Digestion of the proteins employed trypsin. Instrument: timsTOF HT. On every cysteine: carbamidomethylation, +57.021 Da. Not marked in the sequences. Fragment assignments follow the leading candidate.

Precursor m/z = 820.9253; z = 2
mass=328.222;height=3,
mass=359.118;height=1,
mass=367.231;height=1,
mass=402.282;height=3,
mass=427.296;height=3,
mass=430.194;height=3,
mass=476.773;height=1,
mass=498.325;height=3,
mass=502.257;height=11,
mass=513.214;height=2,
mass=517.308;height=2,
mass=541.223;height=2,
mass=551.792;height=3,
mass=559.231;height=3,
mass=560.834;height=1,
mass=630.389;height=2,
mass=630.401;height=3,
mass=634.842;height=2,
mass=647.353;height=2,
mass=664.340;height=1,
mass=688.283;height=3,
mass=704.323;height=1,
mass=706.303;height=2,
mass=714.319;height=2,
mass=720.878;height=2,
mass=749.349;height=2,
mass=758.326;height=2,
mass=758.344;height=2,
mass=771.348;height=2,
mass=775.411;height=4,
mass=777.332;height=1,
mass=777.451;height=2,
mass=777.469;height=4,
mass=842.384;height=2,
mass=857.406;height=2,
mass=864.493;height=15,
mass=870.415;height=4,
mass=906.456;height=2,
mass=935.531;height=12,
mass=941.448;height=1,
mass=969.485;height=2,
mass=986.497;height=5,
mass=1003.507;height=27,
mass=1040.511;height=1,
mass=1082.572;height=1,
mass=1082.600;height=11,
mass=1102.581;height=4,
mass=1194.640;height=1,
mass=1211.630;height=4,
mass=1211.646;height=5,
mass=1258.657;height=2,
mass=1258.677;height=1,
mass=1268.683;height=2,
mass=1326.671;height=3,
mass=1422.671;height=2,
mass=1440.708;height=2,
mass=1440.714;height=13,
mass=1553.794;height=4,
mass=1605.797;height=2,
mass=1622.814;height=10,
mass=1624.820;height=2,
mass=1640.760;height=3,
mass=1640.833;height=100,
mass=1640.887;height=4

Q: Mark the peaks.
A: y3 at 402.282, y4 at 517.308, y5 at 630.389, y6 at 777.469, y7 at 864.493, y8 at 935.531, y9 at 1082.600, y10 at 1211.646, y11 at 1326.671, y12 at 1440.714, y13 at 1553.794, b4 at 430.194, b5 at 559.231, b6 at 706.303, b7 at 777.332, b5-H2O at 541.223, b6-H2O at 688.283, a7 at 749.349, p at 1640.833, internal NN(+0.98)Q(+0.98) at 359.118

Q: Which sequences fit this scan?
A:
* SLNN(+0.98)Q(+0.98)FASFIDKVR (highly likely)